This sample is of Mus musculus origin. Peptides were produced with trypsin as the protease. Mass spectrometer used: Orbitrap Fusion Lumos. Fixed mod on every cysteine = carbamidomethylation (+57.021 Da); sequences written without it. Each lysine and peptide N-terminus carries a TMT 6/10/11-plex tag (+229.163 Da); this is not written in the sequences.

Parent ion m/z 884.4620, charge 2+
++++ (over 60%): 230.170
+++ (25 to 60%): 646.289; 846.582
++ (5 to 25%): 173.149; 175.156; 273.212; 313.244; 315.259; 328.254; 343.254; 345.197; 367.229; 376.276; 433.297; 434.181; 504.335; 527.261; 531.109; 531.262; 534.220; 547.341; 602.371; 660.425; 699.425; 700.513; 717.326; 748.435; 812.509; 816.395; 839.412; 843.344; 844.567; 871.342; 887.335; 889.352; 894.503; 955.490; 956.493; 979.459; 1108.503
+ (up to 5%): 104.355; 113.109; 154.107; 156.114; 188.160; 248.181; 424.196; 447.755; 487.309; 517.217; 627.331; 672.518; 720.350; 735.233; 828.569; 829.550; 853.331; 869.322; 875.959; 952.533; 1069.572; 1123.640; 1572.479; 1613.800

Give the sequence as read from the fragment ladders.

The precursor ion (m/z 884.4620, charge 2+) has a neutral mass of 1766.909 Da.

y ions, from the C-terminus, starting at water plus a proton (19.018):
y1 376.276: +357.258 = K(+229.16)
y2 433.297: +57.021 = G
y3 547.341: +114.044 = N
y4 660.425: +113.084 = L/I
y6 952.533: +292.108 = tentatively E + Y, order unknown
Going from the last y ion to the whole peptide (MH+): 815.38 = residues left unassigned

b ions: N-terminus first, starting mass one proton (1.007):
b1 345.197: +344.190 = D with the terminal +229.16
b ion 531.262: +186.065 = tentatively W, or A + D, or E + G, order unknown
b ion 646.289: +115.027 = D
b ion 717.326: +71.037 = A
b ion 816.395: +99.069 = V
b ion 979.459: +163.064 = Y
b ion 1108.503: +129.044 = E

What the steps support is D<gap 186.065>DAVYELNGK; they leave the rest open. Leu and Ile weigh the same, so both are written L.

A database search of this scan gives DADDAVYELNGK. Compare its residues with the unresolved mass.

186.065: AD, 186.064 by calculation
The peptide's calculated mass is 1766.909 Da.

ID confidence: 99%
Peak labels:
230.170: whole tag
345.197: b1
376.276: y1
433.297: y2
531.262: b3
547.341: y3
646.289: b4
660.425: y4
717.326: b5
816.395: b6
952.533: y6
979.459: b7
1108.503: b8